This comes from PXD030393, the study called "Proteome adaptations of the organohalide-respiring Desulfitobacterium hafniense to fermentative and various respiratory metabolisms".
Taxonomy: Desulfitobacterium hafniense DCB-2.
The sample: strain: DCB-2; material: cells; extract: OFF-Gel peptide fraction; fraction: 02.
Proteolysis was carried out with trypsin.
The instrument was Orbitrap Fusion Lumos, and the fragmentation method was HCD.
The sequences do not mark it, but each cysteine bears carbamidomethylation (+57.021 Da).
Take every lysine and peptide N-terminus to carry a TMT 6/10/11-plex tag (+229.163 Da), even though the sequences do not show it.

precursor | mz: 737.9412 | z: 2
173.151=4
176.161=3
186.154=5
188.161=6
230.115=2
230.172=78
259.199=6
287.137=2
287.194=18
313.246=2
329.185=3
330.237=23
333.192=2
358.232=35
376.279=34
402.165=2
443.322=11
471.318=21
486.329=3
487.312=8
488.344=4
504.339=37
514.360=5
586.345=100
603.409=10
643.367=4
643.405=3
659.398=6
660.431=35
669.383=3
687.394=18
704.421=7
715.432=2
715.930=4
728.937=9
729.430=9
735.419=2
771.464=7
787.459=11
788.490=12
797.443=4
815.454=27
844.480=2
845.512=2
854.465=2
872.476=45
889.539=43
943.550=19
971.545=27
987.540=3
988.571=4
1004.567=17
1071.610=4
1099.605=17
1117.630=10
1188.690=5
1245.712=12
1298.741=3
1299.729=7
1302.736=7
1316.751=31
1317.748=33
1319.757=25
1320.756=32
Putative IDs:
  GALDTQGVQK, probability 0.99
PTMs: only the fixed ones
Precursor mass error: +8.2 ppm
Intensity explained: 77%
Bonds covered: 9 of 9
Taxon: Desulfitobacterium hafniense
Measured neutral mass: 1473.868 Da
Marked peaks: 230.115 = internal-TQ | 230.172 = tag ion | 259.199 = a1 | 287.137 = internal-TQG | 287.194 = b1 | 330.237 = a2 | 358.232 = b2 | 376.279 = y1 | 402.165 = internal-DTQG | 443.322 = a3 | 471.318 = b3 | 486.329 = y2-H2O | 487.312 = y2-NH3 | 504.339 = y2 | 586.345 = b4 | 603.409 = y3 | 643.405 = y4-NH3 | 659.398 = a5 | 660.431 = y4 | 669.383 = b5-H2O | 687.394 = b5 | 728.937 = precursor-H2O(2+) | 729.430 = precursor-NH3(2+) | 771.464 = y5-NH3 | 787.459 = a6 | 788.490 = y5 | 797.443 = b6-H2O | 815.454 = b6 | 844.480 = a7 | 854.465 = b7-H2O | 872.476 = b7 | 889.539 = y6 | 943.550 = a8 | 971.545 = b8 | 987.540 = y7-NH3 | 1004.567 = y7 | 1071.610 = a9 | 1099.605 = b9 | 1188.690 = y9